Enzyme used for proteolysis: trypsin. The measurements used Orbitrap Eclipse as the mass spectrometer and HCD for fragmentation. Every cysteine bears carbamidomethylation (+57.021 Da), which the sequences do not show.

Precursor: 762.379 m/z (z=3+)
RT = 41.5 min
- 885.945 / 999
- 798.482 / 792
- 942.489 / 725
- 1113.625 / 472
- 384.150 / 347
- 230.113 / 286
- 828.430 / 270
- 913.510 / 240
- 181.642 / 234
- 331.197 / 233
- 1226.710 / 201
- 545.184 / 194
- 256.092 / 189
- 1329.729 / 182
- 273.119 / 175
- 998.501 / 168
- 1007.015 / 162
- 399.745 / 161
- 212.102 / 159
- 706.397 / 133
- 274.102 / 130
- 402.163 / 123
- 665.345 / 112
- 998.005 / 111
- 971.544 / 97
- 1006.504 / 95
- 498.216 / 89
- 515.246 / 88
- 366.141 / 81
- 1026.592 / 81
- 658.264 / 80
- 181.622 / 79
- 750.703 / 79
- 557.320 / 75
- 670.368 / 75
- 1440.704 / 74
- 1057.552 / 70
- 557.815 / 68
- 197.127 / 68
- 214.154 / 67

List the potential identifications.
GDTQIDEDNAISLDPTRLPSK, probability 99%

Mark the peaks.
mz,ion
331.197,y3+
798.482,y7+
399.745,y7++
913.510,y8+
1026.592,y9+
1113.625,y10+
557.320,y10++
1226.710,y11+
706.397,y13++
828.430,y15++
885.945,y16++
942.489,y17++
274.102,b3+
402.163,b4+
515.246,b5+
998.005,y18-NH3++
256.092,b3-H2O+
384.150,b4-H2O+
498.216,b5-NH3+
212.102,int. TQ-H2O
230.113,int. TQ
998.501,y18-NH3++ M+1

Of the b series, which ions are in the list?
b3, b4 and b5.

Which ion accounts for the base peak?
It is y16++ at m/z 885.945: the last 16 residues (DEDNAISLDPTRLPSK), charge 2+.